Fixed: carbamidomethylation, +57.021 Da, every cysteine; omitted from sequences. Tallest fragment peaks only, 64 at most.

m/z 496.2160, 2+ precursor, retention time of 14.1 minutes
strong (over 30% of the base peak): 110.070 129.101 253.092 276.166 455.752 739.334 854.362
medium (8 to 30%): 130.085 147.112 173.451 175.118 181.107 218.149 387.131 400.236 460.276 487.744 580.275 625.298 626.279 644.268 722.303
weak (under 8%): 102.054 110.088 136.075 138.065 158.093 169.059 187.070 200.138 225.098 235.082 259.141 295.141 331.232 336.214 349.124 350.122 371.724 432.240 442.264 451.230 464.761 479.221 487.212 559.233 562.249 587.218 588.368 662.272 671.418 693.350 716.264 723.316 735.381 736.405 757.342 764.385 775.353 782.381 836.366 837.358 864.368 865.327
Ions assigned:
175.118  y1 +R
276.166  y2 +T
625.298  y5 +GYE
739.334  y6 +N
854.362  y7 +D
253.092  b2 +HD
587.218  b5 +NGY
716.264  b6 +E
158.093  y1-NH3
259.141  y2-NH3
722.303  y6-NH3
235.082  b2-H2O
349.124  b3-H2O
350.122  b6-NH3 2+
225.098  a2
487.212  parent-H2O 2+
102.054  Imm-E
110.070  Imm-H
136.075  Imm-Y
Possible sequences: {"HDNGYETR": "99%"}
PTMs: none; Elemental formula: C40H58N14O16; Monoisotopic mass: 990.4155 Da; Bond coverage: 6 of 7; Organism: Fusobacterium nucleatum; Precursor neutral mass: 990.417 Da

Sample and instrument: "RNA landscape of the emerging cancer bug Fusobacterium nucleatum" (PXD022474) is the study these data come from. Source organism: Fusobacterium nucleatum subsp. nucleatum ATCC 23726. Sample details: strain: ATCC 23726. The sample was digested using trypsin. The instrument was Orbitrap Fusion, and the fragmentation method was HCD.